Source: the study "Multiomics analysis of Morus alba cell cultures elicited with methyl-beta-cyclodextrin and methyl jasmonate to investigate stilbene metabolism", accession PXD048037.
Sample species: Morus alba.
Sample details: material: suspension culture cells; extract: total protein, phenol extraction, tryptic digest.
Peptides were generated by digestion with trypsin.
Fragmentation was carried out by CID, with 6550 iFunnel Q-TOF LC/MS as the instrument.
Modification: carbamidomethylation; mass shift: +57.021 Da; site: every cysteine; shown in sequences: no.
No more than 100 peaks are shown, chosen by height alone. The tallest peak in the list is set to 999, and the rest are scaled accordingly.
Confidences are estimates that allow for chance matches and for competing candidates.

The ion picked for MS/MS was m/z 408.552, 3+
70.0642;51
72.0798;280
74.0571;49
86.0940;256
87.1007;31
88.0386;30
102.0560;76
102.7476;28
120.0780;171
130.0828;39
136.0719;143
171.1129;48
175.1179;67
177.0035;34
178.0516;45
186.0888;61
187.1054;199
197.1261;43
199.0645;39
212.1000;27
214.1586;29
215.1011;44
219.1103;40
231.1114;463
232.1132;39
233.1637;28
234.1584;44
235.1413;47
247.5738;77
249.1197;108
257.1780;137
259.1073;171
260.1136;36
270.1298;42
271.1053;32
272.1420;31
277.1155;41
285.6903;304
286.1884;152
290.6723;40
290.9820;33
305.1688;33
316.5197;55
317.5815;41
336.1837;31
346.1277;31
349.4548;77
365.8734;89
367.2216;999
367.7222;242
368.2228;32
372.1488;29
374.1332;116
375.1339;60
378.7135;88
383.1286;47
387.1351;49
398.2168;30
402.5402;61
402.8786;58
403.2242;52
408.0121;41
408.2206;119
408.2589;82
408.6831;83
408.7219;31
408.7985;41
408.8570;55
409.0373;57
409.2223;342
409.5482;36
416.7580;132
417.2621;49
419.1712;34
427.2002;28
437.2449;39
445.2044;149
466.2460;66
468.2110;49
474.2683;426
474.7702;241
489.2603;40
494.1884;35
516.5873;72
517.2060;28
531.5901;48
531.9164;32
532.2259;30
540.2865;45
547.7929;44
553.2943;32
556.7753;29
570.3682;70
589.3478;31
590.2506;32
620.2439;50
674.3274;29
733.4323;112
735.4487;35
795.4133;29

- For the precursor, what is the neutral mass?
  A neutral mass of 1222.634 Da follows from (m/z − 1.00728) × 3.

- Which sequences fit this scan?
  EFDVYGPIKR [almost certain]

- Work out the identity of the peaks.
  y1 (175.1179); y4²⁺ (257.1780); y5 (570.3682); y5²⁺ (285.6903); y6 (733.4323); y6²⁺ (367.2216); y7²⁺ (416.7580); y8²⁺ (474.2683); y9²⁺ (547.7929); b2 (277.1155); y2-NH3 (286.1884); b2-H2O (259.1073); b3-H2O (374.1332); a1 (102.0560); a2 (249.1197); precursor-H2O³⁺ (402.5402); int(DV-CO) (187.1054); int(DV) (215.1011); immonium P (70.0642); immonium V (72.0798); immonium L/I (86.0940); immonium D (88.0386); immonium F (120.0780); b2-H2O isotope (260.1136); y6²⁺ isotope (367.7222); y6²⁺ 2nd isotope (368.2228); b3-H2O isotope (375.1339); precursor-H2O³⁺ isotope (402.8786); y7²⁺ isotope (417.2621); y8²⁺ isotope (474.7702)

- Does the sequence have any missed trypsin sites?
  No cut occurred after K9, so the count is 1.

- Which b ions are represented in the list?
  b2.

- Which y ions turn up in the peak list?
  y1, y4, y5, y6, y7, y8 and y9.